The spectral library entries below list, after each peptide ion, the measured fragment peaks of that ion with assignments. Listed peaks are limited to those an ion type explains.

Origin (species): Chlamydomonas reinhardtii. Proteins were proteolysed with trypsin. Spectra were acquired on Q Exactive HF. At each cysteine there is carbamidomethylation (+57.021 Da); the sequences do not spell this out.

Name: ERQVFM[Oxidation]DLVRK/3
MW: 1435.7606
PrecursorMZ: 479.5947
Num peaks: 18
102.055 4 a1+
120.081 20 F immonium
129.102 23 y1-H2O+
130.087 5 y1-NH3+
147.113 8 y1+
286.152 4 b2+
386.212 6 a3+
402.284 19 y3+
414.209 24 b3+
458.265 4 p-CH4SO+++
485.284 28 a4+
513.279 67 b4+
515.368 20 y4+
630.395 77 y5+
632.355 15 a5+
642.335 18 b5-H2O+
660.347 100 b5+
777.428 11 y6+
Assignment confidence: 0.99

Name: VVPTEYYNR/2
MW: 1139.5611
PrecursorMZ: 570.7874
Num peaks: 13
136.076 2 Y immonium
175.119 4 y1+
181.096 1 internal PT-H2O
199.108 2 internal PT
394.160 1 internal TEY
452.222 3 y3+
471.721 7 y7++
491.215 2 internal PTEY
598.267 2 y4-NH3+
615.289 15 y4+
744.334 53 y5+
845.379 87 y6+
942.430 100 y7+
Assignment confidence: 0.99

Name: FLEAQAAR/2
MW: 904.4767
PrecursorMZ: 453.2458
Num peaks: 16
120.081 11 F immonium
158.093 2 y1-NH3+
175.119 9 y1+
200.104 1 internal AQ
215.140 1 internal LE-CO
233.165 14 a2+
243.133 1 internal LE
261.160 3 b2+
271.141 1 internal AQA
300.168 2 y3-NH3+
317.194 3 y3+
445.253 5 y4+
516.289 33 y5+
627.322 11 y6-H2O+
645.332 100 y6+
758.417 23 y7+
Assignment confidence: 0.99

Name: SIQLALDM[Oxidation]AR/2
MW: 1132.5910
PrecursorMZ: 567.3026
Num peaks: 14
101.071 6 Q immonium
173.129 32 a2+
175.119 35 y1+
201.124 11 b2+
329.186 26 b3+
393.188 7 y3+
458.237 8 y8-H2O++
508.216 22 y4+
557.300 26 y5-CH4SO+
628.340 86 y6-CH4SO+
692.340 69 y6+
741.422 100 b7+
805.428 24 y7+
933.479 25 y8+
Assignment confidence: 0.99

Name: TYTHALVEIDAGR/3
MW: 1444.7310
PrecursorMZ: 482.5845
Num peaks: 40
101.071 1 internal AG-CO
102.055 3 E immonium
110.072 5 H immonium
129.066 1 internal AG
136.076 6 Y immonium
158.093 5 y1-NH3+
159.077 1 internal DA-CO
175.119 10 y1+
187.071 2 internal DA
201.124 3 internal VE-CO
209.103 4 internal HA
215.115 4 y2-NH3+
229.118 4 internal VE
232.141 7 y2+
237.124 18 a2+
239.114 7 internal TH
265.119 1 b2+
286.152 4 y3-NH3+
287.634 2 b5++
303.178 68 y3+
310.150 12 internal THA
322.189 2 internal HAL
401.180 8 y4-NH3+
418.204 100 y4+
423.239 10 internal THAL
475.232 4 a4+
503.223 14 b4+
531.289 64 y5+
546.266 18 a5+
556.250 19 b5-H2O+
574.262 78 b5+
642.319 25 y6-H2O+
660.333 80 y6+
669.339 18 b6-H2O+
687.345 61 b6+
759.405 31 y7+
786.414 31 b7+
872.485 19 y8+
915.456 29 b8+
943.523 38 y9+
Assignment confidence: 0.99